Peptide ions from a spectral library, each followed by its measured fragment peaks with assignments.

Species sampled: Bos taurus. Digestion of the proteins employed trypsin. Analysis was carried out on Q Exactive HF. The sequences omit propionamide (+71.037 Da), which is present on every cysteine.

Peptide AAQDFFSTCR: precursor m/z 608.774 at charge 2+
mz[537.246]=100 <y(4)>;mz[684.311]=95 <y(5)>;mz[101.071]=75 <immonium Q>;mz[946.399]=71 <y(7)>;
mz[120.081]=64 <immonium F>;mz[86.097]=58;mz[831.385]=54 <y(6)>;mz[143.081]=50 <b(2)>;
mz[115.087]=41 <a(2)>;mz[528.732]=38 <y(8)-H2O^2>;mz[244.092]=38 <int(QD)>;mz[175.119]=30 <y(1)>;
mz[84.045]=29 <immonium Q-NH3>;mz[129.102]=28;mz[450.211]=26 <y(3)>;mz[303.580]=24;
mz[386.168]=24 <b(4)>;mz[303.544]=22;mz[200.103]=18 <int(AQ)>;mz[84.081]=16;
mz[942.037]=15;mz[110.071]=14;mz[501.772]=14;mz[147.112]=14;
mz[445.161]=13;mz[501.227]=13;mz[874.482]=12;mz[349.161]=12 <y(2)>;
mz[186.087]=12;mz[226.081]=12;mz[158.092]=12 <y(1)-NH3>;mz[327.667]=12;
mz[158.501]=10
Conf.: 99%